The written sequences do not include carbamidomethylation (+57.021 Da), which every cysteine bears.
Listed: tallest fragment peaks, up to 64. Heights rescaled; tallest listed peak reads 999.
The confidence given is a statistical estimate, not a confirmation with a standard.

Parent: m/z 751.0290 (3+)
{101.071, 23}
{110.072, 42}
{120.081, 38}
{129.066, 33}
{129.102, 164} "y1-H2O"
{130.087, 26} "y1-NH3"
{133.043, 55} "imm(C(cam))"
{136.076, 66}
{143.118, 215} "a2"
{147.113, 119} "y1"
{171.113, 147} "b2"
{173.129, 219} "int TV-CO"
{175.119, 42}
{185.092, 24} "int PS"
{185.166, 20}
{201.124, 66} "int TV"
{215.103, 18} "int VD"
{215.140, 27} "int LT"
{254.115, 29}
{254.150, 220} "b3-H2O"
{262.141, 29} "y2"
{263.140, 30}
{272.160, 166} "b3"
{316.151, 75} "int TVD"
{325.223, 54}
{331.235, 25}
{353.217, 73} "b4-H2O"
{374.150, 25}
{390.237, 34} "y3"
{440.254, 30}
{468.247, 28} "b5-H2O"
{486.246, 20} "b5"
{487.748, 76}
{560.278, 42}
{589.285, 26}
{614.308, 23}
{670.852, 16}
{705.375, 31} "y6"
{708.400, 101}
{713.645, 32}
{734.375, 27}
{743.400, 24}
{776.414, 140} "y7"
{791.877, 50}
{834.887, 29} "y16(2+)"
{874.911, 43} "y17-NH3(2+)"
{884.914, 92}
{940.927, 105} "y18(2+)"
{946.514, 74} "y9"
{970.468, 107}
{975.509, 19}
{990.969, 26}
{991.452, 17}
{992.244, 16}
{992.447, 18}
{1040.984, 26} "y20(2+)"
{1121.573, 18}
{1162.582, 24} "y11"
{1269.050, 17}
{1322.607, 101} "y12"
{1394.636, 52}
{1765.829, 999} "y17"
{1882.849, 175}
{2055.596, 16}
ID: GLTVDPSSTACSEGIASVEKDK
Certainty: high
Modified residues: only the fixed ones
Calculated monoisotopic mass: 2250.0686 Da
Precursor mass error: -1.5 ppm
Bond coverage: 13 of 21
From protein: Stress-induced protein sti1, putative (Tb05.26K5.210, Q57ZX0)
Location: 97-118
Organism: Trypanosoma brucei
Order not fixed by the main ion series: G1-L2, S7-A10, S12-E13, G14-I15, S17-E19

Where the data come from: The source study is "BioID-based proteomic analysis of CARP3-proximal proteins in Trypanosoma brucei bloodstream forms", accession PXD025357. Sample: Trypanosoma brucei. Recorded for this sample: material: cells; time: bloodstream form. Cleavage enzyme: trypsin. Spectrometer: Q Exactive. Fragments with a clear isotope pattern were recalculated as singly charged ions.